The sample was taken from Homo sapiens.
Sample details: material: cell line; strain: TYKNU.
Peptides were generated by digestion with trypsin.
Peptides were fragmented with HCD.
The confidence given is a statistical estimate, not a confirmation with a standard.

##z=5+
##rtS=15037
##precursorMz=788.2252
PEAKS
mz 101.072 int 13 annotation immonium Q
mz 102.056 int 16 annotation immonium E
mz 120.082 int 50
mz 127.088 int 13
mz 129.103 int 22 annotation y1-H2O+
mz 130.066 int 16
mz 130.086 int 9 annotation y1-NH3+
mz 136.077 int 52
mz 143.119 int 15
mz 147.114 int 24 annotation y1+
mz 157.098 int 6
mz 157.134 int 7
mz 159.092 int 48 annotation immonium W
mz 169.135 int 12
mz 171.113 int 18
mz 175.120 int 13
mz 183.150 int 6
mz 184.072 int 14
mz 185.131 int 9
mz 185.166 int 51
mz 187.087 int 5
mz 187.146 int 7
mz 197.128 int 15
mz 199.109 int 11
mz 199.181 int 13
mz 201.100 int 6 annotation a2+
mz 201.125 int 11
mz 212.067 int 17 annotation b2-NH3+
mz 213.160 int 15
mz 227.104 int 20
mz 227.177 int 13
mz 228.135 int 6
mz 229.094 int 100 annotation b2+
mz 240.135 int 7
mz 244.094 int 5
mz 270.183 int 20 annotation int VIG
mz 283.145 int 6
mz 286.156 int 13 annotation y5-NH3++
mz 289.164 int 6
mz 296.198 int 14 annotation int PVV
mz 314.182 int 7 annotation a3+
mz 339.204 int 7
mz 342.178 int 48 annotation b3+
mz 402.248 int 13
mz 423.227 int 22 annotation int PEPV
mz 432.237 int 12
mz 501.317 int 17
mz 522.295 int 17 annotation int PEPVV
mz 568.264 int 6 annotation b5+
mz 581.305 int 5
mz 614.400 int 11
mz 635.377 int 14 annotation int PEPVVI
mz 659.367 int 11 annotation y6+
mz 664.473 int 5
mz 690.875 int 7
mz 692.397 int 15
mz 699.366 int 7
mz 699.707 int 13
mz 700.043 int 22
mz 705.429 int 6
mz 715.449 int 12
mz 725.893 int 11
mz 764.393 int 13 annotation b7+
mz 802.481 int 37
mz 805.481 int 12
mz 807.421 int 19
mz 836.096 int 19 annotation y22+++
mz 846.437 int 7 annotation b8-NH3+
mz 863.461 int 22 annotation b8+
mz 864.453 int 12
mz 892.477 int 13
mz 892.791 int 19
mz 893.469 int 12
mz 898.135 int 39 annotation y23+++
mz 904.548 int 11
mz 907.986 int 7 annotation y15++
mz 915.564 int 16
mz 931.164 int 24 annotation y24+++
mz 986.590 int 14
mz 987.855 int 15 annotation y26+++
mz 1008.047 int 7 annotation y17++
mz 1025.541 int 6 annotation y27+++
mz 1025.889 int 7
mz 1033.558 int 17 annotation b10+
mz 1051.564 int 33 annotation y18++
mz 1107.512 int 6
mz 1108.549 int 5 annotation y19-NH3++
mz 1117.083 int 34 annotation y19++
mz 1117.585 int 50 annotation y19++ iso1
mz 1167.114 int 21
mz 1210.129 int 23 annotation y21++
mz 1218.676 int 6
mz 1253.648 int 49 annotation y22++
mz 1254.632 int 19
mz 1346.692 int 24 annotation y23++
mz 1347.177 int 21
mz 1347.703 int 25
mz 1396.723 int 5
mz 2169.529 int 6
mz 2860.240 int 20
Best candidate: NNIPEPVVIGIVWSSVMSTVEWNKKEELVAEQAIK
ID confidence: 99%
Modified residues: none | Matched intensity: 48% | Bonds covered: 17 of 34 | Protein: eIF5-mimic protein 2 (BZW1, Q7L1Q6) | Residues: 285-319 | Taxon: Homo sapiens